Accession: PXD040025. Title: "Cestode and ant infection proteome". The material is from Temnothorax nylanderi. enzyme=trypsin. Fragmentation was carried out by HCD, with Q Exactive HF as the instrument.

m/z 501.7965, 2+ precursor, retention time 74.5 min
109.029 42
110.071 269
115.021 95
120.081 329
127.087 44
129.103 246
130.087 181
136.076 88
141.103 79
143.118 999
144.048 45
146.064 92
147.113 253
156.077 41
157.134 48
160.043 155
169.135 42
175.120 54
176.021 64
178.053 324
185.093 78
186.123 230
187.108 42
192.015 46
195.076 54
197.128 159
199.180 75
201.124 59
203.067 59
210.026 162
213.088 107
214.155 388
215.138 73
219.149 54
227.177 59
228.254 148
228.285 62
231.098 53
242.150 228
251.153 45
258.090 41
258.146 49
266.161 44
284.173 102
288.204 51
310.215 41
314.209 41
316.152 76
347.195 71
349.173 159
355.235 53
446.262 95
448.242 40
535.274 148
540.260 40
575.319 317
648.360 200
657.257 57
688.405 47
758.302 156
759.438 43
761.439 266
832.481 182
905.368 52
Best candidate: (+57.02)-LALLSVSDK
How sure: high, 85%
Lower-ranked matches: other (very low, 15%)
Molecular formula: C44H79N11O15
Calculated monoisotopic mass: 1001.5757 Da
Precursor error: +2.7 ppm
Share of listed intensity explained: 42%
Order taken from the database: S7-D8
Ions assigned: 147.113 = y1 | 349.173 = y3 | 448.242 = y4 | 535.274 = y5 | 648.360 = y6 | 761.439 = y7 | 832.481 = y8 | 242.150 = b2 | 355.235 = b3 | 129.103 = y1-H2O | 130.087 = y1-NH3 | 143.118 = a1 | 214.155 = a2 | 314.209 = internal-LLS